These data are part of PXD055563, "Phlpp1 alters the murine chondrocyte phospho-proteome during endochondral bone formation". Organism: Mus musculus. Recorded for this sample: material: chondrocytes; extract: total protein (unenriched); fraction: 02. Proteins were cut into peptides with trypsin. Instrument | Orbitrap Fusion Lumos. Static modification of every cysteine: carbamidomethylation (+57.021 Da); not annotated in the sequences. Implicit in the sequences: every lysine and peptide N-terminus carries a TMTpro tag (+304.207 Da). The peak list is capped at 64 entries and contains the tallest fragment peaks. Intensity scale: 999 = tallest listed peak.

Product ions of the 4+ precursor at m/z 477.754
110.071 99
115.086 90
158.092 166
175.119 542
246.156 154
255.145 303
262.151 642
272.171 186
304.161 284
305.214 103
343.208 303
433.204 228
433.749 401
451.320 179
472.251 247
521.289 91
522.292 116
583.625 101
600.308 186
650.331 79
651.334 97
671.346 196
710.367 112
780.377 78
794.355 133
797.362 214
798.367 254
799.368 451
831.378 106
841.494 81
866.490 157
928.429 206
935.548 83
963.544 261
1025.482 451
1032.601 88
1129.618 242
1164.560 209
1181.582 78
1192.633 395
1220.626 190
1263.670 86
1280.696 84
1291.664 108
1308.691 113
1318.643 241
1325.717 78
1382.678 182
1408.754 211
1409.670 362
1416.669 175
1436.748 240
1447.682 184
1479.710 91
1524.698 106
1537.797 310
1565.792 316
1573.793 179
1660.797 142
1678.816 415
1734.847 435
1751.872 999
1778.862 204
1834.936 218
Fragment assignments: y1 at 175.12 | y2 at 272.17 | y3 at 343.21 | y4 at 472.25 | y5 at 600.31 | y6 at 671.35 | y7 at 831.38 | y8 at 928.43 | y9 at 1025.48 | y10 at 1181.58 | y11 at 1318.64 | y12 at 1447.68 | b8 at 1308.69 | b9 at 1436.75 | b10 at 1565.79 | y1-NH3 at 158.09 | y2-NH3 at 255.15 | y10-NH3 at 1164.56 | b4-NH3 at 866.49 | b4-NH3++ at 433.75 | b5-NH3 at 963.54 | b7-NH3 at 1220.63 | b8-NH3 at 1291.66 | b9-NH3++ at 710.37 | a8 at 1280.70 | a9 at 1408.75 | a10 at 1537.80 | H immonium at 110.07 | whole tag at 305.21
Interpretation: REHRPPCAQEAPR (prob. 99%)
Mods: only the fixed ones
Monoisotopic mass: 1906.9869 Da
Explained intensity: 45%
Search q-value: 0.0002
Observed mass: 1906.987 Da
Residues the ladder does not order: none